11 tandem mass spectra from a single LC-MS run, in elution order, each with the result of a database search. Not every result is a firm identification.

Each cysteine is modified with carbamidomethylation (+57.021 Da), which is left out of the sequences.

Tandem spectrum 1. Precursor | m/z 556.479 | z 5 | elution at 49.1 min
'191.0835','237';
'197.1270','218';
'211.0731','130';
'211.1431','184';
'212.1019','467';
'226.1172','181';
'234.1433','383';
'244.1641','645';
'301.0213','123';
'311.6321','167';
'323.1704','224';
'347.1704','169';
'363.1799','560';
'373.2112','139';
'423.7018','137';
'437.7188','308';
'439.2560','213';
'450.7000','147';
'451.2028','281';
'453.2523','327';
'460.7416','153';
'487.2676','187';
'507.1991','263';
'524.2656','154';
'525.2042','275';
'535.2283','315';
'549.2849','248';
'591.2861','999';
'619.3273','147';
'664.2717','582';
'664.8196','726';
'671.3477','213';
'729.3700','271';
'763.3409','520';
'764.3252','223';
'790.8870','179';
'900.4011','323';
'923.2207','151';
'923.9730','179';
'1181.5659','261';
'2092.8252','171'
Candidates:
- GSHAGDPVPLYDNLGSLHHSITAGHPK selected as M+1, probability 0.60
Fragment ions: y2+ = 244.1641, y13++ = 671.3477, y17++ = 923.9730, b6+ = 525.2042, b7++ = 311.6321, b6-H2O+ = 507.1991

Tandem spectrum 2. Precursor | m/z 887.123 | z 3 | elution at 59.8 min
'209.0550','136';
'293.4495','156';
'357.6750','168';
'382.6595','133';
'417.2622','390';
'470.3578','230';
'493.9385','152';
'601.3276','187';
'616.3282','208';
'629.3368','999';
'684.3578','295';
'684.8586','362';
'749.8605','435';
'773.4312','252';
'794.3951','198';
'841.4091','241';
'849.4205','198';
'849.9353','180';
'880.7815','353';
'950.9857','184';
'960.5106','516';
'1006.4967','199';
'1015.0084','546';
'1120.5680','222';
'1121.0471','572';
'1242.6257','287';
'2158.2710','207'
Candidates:
- LFRPDQIYAGEHNRPYVPLSER selected as M+2, probability 0.90
PTMs: none; Theoretical neutral mass: 2656.3510 Da; Taxon: Nitrospira moscoviensis
Fragment ions: y5+ = 601.3276, y8+ = 960.5106, y11++ = 684.3578, y16++ = 950.9857, y17++ = 1015.0084, y19++ = 1121.0471, b3+ = 417.2622, b5+ = 629.3368, b14++ = 849.4205, y17-NH3++ = 1006.4967, precursor-NH3+++ = 880.7815, y11++ iso1 = 684.8586

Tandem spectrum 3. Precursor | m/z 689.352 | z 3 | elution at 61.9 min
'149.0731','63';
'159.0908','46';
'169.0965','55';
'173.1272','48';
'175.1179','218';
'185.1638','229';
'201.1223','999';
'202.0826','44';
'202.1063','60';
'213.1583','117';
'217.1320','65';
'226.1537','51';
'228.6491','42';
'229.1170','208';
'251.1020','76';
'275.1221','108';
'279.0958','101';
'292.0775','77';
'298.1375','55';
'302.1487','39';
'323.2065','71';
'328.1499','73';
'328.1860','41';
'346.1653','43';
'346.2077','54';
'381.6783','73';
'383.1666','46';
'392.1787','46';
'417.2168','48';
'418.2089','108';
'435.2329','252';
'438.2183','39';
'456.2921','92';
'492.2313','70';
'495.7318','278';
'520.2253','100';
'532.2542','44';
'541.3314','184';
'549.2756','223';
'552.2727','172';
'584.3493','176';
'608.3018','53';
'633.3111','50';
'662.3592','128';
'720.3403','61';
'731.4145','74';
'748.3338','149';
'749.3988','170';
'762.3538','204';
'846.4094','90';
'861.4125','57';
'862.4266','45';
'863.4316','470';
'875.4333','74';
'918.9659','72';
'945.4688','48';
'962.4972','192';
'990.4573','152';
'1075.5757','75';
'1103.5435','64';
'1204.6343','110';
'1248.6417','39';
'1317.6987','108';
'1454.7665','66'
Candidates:
- DLSASHHIELVNSLNPYR selected as M+1, probability 0.99
PTMs: none; Theoretical neutral mass: 2064.0389 Da; Taxon: Nitrospira moscoviensis
Fragment ions: y1+ = 175.1179, y3+ = 435.2329, y4+ = 549.2756, y5+ = 662.3592, y7+ = 863.4316, y8+ = 962.4972, y9+ = 1075.5757, y10+ = 1204.6343, y11+ = 1317.6987, y12+ = 1454.7665, y16++ = 918.9659, b2+ = 229.1170, b7+ = 748.3338, b8+ = 861.4125, b9+ = 990.4573, b9++ = 495.7318, b10+ = 1103.5435, b10++ = 552.2727, y3-NH3+ = 418.2089, y4-NH3+ = 532.2542, y7-NH3+ = 846.4094, y8-NH3+ = 945.4688, b3-H2O+ = 298.1375, a2+ = 201.1223, a7+ = 720.3403, int LV-CO = 185.1638, int NS = 202.0826, int LV = 213.1583, int HH = 275.1221, int SASH = 383.1666

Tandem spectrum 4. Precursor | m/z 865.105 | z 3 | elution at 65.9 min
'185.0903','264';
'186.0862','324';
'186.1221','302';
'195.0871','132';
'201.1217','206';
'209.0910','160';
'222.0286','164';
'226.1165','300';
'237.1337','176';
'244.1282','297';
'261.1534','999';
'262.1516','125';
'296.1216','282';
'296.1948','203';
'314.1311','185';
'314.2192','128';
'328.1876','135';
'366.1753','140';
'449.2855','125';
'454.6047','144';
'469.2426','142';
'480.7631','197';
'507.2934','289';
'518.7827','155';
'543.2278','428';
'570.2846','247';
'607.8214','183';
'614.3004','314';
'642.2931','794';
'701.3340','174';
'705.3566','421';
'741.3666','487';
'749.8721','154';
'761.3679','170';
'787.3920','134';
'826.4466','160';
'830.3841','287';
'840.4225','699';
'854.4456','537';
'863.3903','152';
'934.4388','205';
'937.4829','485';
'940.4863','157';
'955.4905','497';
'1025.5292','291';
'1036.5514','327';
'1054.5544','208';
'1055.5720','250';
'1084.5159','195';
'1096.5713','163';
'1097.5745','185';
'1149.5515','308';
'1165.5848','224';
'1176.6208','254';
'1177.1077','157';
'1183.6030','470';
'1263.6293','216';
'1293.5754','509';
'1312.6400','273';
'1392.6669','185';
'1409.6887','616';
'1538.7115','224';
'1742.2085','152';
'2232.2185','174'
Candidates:
- GQYGHVVLTVEPSEAGKGFEFVNK selected as M+1, probability 0.99
PTMs: none; Theoretical neutral mass: 2591.3020 Da; Taxon: Nitrospira moscoviensis
Fragment ions: y2+ = 261.1534, y4+ = 507.2934, y7+ = 840.4225, y9+ = 1025.5292, y10+ = 1096.5713, y12+ = 1312.6400, y13+ = 1409.6887, y13++ = 705.3566, y14+ = 1538.7115, b2+ = 186.0862, b5+ = 543.2278, b6+ = 642.2931, b7+ = 741.3666, b8+ = 854.4456, b9+ = 955.4905, b10+ = 1054.5544, b11+ = 1183.6030, y2-NH3+ = 244.1282, y13-NH3+ = 1392.6669, y14-NH3++ = 761.3679, b9-H2O+ = 937.4829, b9-H2O++ = 469.2426, b10-H2O+ = 1036.5514, b10-H2O++ = 518.7827, b11-H2O+ = 1165.5848, b12-NH3+ = 1263.6293, a6+ = 614.3004, a8+ = 826.4466, int PS = 185.0903, int GK = 186.1221, int GH = 195.0871, int TV = 201.1217, int HV = 237.1337, int EPS-H2O = 296.1216, int EPS = 314.1311, int HVVL = 449.2855, int PSEAGK = 570.2846, y10+ iso1 = 1097.5745

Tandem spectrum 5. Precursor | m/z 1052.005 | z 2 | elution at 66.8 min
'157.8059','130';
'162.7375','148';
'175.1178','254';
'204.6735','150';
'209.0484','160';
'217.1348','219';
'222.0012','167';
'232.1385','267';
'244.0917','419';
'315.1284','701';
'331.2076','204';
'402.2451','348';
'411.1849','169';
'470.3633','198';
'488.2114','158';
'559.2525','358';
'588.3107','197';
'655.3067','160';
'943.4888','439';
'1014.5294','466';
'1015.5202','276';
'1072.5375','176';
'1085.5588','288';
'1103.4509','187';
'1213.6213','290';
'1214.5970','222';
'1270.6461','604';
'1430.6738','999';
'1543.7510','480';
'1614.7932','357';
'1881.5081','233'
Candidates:
- MLNEAICGGAAAGQGLGEAVGR selected as M+1, probability 0.99
PTMs: only the fixed ones; Theoretical neutral mass: 2101.0045 Da; Taxon: Nitrospira moscoviensis
Fragment ions: y1+ = 175.1178, y2+ = 232.1385, y3+ = 331.2076, y4+ = 402.2451, y6+ = 588.3107, y10+ = 943.4888, y11+ = 1014.5294, y12+ = 1085.5588, y14+ = 1213.6213, y15+ = 1270.6461, y16+ = 1430.6738, y17+ = 1543.7510, y18+ = 1614.7932, b4+ = 488.2114, b5+ = 559.2525, b6-NH3+ = 655.3067, a2+ = 217.1348, int NE = 244.0917, int NEA = 315.1284

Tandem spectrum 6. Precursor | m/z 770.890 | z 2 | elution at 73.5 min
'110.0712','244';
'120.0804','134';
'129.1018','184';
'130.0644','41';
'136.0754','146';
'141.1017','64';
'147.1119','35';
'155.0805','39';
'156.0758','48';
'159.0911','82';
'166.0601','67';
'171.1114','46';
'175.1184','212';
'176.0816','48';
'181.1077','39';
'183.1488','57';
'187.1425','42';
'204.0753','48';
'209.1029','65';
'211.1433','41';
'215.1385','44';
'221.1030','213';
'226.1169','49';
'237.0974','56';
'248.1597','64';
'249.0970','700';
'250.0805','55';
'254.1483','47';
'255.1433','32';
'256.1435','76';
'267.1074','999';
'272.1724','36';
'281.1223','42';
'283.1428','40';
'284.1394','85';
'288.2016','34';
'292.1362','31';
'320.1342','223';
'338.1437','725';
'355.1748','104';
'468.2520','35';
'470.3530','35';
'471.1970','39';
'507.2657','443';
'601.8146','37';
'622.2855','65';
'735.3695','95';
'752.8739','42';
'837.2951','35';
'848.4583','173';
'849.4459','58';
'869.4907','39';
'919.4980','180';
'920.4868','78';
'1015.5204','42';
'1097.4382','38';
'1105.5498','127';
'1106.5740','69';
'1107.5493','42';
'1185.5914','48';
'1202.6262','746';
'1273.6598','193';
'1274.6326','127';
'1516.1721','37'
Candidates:
- EHAPWALLDQGFR selected as M+1, probability 0.99
PTMs: none; Theoretical neutral mass: 1538.7630 Da; Taxon: Nitrospira moscoviensis
Fragment ions: y1+ = 175.1184, y4+ = 507.2657, y5+ = 622.2855, y6+ = 735.3695, y7+ = 848.4583, y8+ = 919.4980, y10+ = 1202.6262, y10++ = 601.8146, y11+ = 1273.6598, b2+ = 267.1074, b3+ = 338.1437, y10-NH3+ = 1185.5914, b2-H2O+ = 249.0970, b3-H2O+ = 320.1342, int HA-CO = 181.1077, int HA = 209.1029, int PW-CO = 256.1435, int PW = 284.1394, int APW = 355.1748, immonium H = 110.0712, immonium F = 120.0804, immonium W = 159.0911

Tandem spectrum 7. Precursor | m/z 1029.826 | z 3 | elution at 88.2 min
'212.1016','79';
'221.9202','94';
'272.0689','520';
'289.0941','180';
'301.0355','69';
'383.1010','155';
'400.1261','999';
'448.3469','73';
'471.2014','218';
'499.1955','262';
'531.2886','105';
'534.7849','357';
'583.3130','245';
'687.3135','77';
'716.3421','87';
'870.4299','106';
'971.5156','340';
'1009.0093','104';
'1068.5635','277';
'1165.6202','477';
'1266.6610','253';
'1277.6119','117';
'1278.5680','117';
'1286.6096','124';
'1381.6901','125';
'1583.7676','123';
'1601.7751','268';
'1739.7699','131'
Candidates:
- CQQVQQNFTTLHGYDTPPPLTEAGLDR selected as M+1, probability 0.70
- CQQVQQN[+0.9840]FTTLHGYDTPPPLTEAGLDR, probability 0.10
A deamidated peptide is hard to tell from a heavier isotope of the unmodified one.
Taxon: Nitrospira moscoviensis
Fragment ions (best match): y5+ = 531.2886, y9+ = 971.5156, y10+ = 1068.5635, y10++ = 534.7849, y11+ = 1165.6202, y11++ = 583.3130, y12+ = 1266.6610, y13+ = 1381.6901, y15+ = 1601.7751, b2+ = 289.0941, y15-H2O+ = 1583.7676, y23-NH3++ = 1277.6119, b2-NH3+ = 272.0689, b3-NH3+ = 400.1261, b4-NH3+ = 499.1955

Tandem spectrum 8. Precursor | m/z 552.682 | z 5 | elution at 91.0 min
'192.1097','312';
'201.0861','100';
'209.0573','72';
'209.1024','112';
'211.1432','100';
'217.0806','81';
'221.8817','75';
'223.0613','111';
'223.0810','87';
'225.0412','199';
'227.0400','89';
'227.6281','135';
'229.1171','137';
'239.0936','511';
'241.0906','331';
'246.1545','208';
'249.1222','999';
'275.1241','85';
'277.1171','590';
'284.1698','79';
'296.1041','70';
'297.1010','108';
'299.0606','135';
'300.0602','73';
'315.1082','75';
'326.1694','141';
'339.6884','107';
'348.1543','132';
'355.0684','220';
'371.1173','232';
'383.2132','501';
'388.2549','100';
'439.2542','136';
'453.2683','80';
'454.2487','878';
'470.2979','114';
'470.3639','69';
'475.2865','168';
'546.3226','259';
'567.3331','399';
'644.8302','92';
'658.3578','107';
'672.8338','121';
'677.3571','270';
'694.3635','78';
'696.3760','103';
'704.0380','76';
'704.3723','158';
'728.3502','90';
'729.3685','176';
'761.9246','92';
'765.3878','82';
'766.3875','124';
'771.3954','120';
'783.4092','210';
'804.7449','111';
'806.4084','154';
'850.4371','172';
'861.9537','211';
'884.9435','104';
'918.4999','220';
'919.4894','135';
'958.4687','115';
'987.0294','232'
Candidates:
- FEAVSDHHLAEIRDIIESELAHAR selected as M+1, probability 0.99
PTMs: none; Theoretical neutral mass: 2757.3834 Da; Taxon: Nitrospira moscoviensis
Fragment ions: y2+ = 246.1545, y3+ = 383.2132, y3++ = 192.1097, y4+ = 454.2487, y4++ = 227.6281, y5+ = 567.3331, y5++ = 284.1698, y6+ = 696.3760, y7+ = 783.4092, y13++ = 761.9246, y15++ = 861.9537, y16++ = 918.4999, y17++ = 987.0294, y17+++ = 658.3578, y18+++ = 704.0380, y20+++ = 771.3954, b2+ = 277.1171, b3+ = 348.1543, y6-H2O++ = 339.6884, y7-H2O+ = 765.3878, y7-NH3+ = 766.3875, a2+ = 249.1222, int EA = 201.0861, int AH = 209.1024, int ES = 217.0806, int DI = 229.1171, int HH = 275.1241, y18+++ iso1 = 704.3723

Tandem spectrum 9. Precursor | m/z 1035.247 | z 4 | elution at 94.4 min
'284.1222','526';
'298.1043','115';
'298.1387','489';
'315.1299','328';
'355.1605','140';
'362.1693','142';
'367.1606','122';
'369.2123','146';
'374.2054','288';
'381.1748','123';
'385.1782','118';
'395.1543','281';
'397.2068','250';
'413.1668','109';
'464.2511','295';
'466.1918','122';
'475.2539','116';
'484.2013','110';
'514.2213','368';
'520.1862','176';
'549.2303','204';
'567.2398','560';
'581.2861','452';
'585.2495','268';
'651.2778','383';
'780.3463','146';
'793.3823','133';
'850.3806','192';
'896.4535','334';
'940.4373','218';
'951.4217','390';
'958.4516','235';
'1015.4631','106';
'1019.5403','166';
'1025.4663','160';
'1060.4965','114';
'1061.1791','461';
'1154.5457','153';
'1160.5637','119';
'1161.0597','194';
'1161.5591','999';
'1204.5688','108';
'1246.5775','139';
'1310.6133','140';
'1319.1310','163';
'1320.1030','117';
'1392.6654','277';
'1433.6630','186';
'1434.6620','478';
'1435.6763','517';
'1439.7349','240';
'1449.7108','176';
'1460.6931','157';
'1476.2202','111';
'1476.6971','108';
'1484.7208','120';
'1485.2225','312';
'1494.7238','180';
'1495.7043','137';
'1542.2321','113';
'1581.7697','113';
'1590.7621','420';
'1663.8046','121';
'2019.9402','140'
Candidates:
- EGPEATPYLPN[+0.9840]AIFTTNPFVRPDDYGIPITAQHHDDK, probability 0.40
Fragment ions: y4+ = 514.2213, y5+ = 651.2778, y7+ = 850.3806, y8+ = 951.4217, y10+ = 1161.5591, y10++ = 581.2861, y13+ = 1494.7238, y20++ = 1161.0597, y23++ = 1319.1310, y24++ = 1392.6654, y26++ = 1484.7208, y27++ = 1542.2321, y28++ = 1590.7621, b3+ = 284.1222, b4+ = 413.1668, b5+ = 484.2013, b6+ = 585.2495, b9+ = 958.4516, y13-H2O+ = 1476.6971, y23-NH3++ = 1310.6133, y26-NH3++ = 1476.2202, y28-H2O++ = 1581.7697, b4-H2O+ = 395.1543, b5-H2O+ = 466.1918, b6-H2O+ = 567.2398, b9-H2O+ = 940.4373, int PEA = 298.1387, int GPEA = 355.1605, int TPY = 362.1693, int PYL = 374.2054, int LPN[+0.9840]A = 397.2068, int TPYL = 475.2539, y26++ iso1 = 1485.2225

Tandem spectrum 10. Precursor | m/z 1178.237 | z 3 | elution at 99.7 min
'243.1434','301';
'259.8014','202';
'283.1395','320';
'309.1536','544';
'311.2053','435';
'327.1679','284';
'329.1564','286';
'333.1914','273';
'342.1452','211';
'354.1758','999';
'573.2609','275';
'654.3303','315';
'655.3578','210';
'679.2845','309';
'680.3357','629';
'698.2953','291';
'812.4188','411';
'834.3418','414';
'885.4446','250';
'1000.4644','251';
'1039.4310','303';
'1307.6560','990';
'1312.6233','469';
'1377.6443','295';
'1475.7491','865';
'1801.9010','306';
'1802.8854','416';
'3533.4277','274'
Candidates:
- PEHTMTPPM[+15.9949]PGAIPGAQPGTAPAPPIDFLEYWK selected as M+2, probability 0.45
Fragment ions: y2+ = 333.1914, y6+ = 885.4446, y7+ = 1000.4644, y10+ = 1307.6560, y10++ = 654.3303, y12+ = 1475.7491, y16+ = 1801.9010, b6-H2O+ = 679.2845, b13-CH4SO+ = 1312.6233, int QPG = 283.1395, int PPM[+15.9949] = 342.1452, int PGAQ = 354.1758

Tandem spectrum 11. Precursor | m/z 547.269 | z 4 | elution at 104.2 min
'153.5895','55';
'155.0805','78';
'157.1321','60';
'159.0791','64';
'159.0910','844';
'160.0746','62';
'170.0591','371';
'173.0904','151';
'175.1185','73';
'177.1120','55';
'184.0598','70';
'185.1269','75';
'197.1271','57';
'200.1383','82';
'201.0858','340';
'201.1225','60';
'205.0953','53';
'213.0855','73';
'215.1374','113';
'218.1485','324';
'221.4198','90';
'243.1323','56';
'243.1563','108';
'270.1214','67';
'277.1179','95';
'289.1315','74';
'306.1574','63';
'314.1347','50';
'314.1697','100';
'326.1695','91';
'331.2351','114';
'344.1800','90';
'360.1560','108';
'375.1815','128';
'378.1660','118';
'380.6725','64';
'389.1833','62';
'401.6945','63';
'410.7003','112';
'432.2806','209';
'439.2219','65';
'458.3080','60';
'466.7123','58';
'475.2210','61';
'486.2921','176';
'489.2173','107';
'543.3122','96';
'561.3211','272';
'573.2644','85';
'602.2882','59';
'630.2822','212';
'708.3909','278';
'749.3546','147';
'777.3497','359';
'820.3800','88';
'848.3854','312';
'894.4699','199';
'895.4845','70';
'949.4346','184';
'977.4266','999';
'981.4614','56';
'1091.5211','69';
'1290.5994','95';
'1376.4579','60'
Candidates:
- TARDEGFAELAEWFETLAK selected as M+2, probability 0.99
PTMs: none; Theoretical neutral mass: 2183.0535 Da; Taxon: Nitrospira moscoviensis
Fragment ions: y2+ = 218.1485, y3+ = 331.2351, y4+ = 432.2806, y5+ = 561.3211, y6+ = 708.3909, y7+ = 894.4699, b2+ = 173.0904, b5+ = 573.2644, b6+ = 630.2822, b7+ = 777.3497, b7++ = 389.1833, b8+ = 848.3854, b9+ = 977.4266, b9++ = 489.2173, b12+ = 1290.5994, y2-H2O+ = 200.1383, y2-NH3+ = 201.1225, y5-H2O+ = 543.3122, y7-NH3++ = 439.2219, b2-H2O+ = 155.0805, b7-NH3++ = 380.6725, a6+ = 602.2882, a7+ = 749.3546, a9+ = 949.4346, int LA-CO = 157.1321, int LA = 185.1269, int TL-H2O = 197.1271, int AE = 201.0858, int GF = 205.0953, int TL = 215.1374, int EL = 243.1323, int FE = 277.1179, int AEL = 314.1697, int ETL-H2O = 326.1695, int ETL = 344.1800, int FET-H2O = 360.1560, int FET = 378.1660, immonium W = 159.0910

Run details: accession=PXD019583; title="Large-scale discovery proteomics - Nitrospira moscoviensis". The specimen is from Nitrospira moscoviensis. Sample conditions: run type: fraction series; strain: M-1; genome: NZ_CP011801.1; material: cells; medium: NOB mineral salts medium with nitrite; setting: membrane bioreactor, steady state; extract: soluble protein fraction, high pH reversed-phase fractionated; fraction: high pH fraction 6. Proteins were subjected to digestion with trypsin. Source instrument: Q Exactive.